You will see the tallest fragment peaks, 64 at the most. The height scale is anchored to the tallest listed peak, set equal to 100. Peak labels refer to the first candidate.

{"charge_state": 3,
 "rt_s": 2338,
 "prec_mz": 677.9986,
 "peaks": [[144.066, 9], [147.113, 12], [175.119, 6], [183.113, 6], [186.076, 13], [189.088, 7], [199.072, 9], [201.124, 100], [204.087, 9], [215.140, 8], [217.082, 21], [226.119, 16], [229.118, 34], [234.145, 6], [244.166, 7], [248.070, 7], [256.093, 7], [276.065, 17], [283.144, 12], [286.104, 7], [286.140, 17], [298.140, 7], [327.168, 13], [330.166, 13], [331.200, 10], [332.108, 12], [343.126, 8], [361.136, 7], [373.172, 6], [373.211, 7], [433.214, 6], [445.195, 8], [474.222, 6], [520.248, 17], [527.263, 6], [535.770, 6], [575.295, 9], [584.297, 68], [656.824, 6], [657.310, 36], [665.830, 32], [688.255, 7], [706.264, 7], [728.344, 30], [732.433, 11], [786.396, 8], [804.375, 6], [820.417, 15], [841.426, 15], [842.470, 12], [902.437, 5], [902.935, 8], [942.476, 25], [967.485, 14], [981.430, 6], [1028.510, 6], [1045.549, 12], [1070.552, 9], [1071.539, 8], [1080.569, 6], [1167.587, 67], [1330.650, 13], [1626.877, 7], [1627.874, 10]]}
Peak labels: [(175.119, "y1"), (189.088, "internal SE-28"), (199.072, "internal SE-18"), (201.124, "a2"), (215.140, "internal TL"), (217.082, "internal SE"), (226.119, "internal PQ"), (229.118, "b2"), (286.140, "b3"), (327.168, "internal PQT"), (330.166, "internal SEI"), (361.136, "internal GSSE"), (373.172, "b4"), (433.214, "y4"), (520.248, "y5"), (527.263, "y10-17^2"), (535.770, "y10^2"), (575.295, "y11-18^2"), (584.297, "y11^2"), (656.824, "y12-18^2"), (657.310, "y6"), (665.830, "y12^2"), (728.344, "y7"), (841.426, "y8"), (902.437, "y17^2"), (902.935, "y17^2 isotope"), (942.476, "y9"), (1167.587, "y11"), (1330.650, "y12")]
Top hit: DLGSSEIYPQTLAHSSNGR
Certainty: secure
PTMs: none
Formula: C85H134N26O32
Calculated monoisotopic mass: 2030.9657 Da
Error: +4.0 ppm
Explained intensity: 66%
Stretches of unproven order: D1-L2, S5-I7, S16-G18

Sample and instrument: Proteins were proteolysed with trypsin. Spectra were acquired by HCD fragmentation.